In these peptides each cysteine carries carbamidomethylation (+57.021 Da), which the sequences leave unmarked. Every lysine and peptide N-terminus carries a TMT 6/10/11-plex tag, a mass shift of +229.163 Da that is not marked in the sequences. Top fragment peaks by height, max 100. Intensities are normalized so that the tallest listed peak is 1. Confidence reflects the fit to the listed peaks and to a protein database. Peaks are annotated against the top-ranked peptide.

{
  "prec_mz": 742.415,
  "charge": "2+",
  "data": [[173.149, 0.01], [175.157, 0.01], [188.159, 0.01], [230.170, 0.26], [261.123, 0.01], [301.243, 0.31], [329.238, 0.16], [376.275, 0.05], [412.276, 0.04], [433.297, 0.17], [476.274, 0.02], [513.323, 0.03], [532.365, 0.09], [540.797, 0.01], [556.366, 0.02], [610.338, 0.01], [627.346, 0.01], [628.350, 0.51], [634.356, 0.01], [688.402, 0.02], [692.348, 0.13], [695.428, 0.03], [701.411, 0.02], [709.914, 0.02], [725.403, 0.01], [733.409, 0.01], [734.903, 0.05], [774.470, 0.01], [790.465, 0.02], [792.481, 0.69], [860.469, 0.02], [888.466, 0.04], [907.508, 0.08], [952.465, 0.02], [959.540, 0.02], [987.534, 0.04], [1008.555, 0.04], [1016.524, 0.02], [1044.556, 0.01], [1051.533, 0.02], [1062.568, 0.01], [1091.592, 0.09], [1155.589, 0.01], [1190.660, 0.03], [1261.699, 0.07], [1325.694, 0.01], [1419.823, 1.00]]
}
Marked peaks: y1 +K at 376.275 | y2 +G at 433.297 | y3 +V at 532.365 | y4 +Y at 695.428 | y5 +P at 792.481 | y6 +D at 907.508 | y7 +T at 1008.555 | y8 +M[+15.9949] at 1155.589 | b1 +V at 329.238 | b2 +M[+15.9949] at 476.274 | b4 +TD at 692.348 | b6 +PY at 952.465 | b7 +V at 1051.533 | y8-CH4SO at 1091.592 | b2-CH4SO at 412.276 | b3-CH4SO at 513.323 | b4-CH4SO at 628.350 | b5-CH4SO at 725.403 | b6-CH4SO at 888.466 | b7-CH4SO at 987.534 | b8-CH4SO at 1044.556 | a1 at 301.243 | p-H2O++ at 733.409 | internal-PY at 261.123 | intact tag at 230.170
Likeliest peptide: VM[+15.9949]TDPYVGK (99%)
Monoisotopic mass: 1482.8158 Da | Explained intensity: 67% | Bonds covered: 8 of 8 | Stretches of unproven order: none

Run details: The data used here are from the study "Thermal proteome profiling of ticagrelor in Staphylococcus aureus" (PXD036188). The sample originates from Staphylococcus aureus. The sample: tmt mix: ticagrelor doses and temperatures (2D thermal proteome profiling). enzyme=trypsin. The spectra were recorded on Q Exactive.